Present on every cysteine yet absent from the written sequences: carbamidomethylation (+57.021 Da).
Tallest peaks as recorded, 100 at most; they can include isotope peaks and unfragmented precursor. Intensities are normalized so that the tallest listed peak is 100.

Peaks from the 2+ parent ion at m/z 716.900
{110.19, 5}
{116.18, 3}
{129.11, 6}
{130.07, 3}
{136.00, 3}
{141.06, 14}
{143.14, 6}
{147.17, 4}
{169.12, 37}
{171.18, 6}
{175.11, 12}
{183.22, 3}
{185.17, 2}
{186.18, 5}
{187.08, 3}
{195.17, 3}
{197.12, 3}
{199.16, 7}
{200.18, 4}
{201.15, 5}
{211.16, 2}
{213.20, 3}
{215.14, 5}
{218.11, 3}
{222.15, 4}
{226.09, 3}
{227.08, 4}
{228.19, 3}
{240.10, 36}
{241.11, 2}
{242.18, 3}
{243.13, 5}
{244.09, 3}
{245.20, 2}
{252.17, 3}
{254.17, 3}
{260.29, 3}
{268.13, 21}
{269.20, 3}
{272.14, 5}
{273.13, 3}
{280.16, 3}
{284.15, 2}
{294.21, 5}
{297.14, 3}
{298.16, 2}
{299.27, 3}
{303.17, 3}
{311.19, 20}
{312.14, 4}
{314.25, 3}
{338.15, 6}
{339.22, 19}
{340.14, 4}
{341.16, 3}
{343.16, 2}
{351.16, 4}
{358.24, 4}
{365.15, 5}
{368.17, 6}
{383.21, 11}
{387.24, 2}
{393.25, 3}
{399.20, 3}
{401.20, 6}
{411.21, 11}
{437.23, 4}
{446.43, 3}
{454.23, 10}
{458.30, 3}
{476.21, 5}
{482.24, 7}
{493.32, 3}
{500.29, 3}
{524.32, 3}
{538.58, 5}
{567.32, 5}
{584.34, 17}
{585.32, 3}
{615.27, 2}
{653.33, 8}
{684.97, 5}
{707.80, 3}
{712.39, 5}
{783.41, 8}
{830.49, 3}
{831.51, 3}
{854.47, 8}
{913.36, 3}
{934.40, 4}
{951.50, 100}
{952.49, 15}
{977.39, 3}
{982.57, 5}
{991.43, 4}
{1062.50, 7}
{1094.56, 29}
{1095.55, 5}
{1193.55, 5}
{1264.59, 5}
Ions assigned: {"175.11": "y1", "303.17": "y3", "584.34": "y6", "712.39": "y7", "783.41": "y8", "854.47": "y9", "951.50": "y10", "1094.56": "y11", "1264.59": "y13", "169.12": "b2", "240.10": "b3", "339.22": "b4", "482.24": "b5", "399.20": "y4-NH3", "567.32": "y6-NH3", "222.15": "b3-H2O", "831.51": "b9-H2O", "141.06": "a2", "311.19": "a4", "454.23": "a5", "585.32": "y6 M+1", "952.49": "y10 M+1", "1095.55": "y11 M+1"}
Shortlist:
1. APAVE(me)PAAQPALGAR 90%
PTMs: methylation on E5
Formula: C63H105N19O19
Observed mass: 1431.785 Da
Order taken from the database: A1-P2, P10-L12, G13-A14

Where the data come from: The sample is from Salmonella phage SPN3US. Sample details: material: cells; medium: M9CA medium with glucose. Digestion enzyme: trypsin. Instrument: Orbitrap Fusion Lumos. Low-resolution MS/MS; allow 0.5 m/z on fragment masses.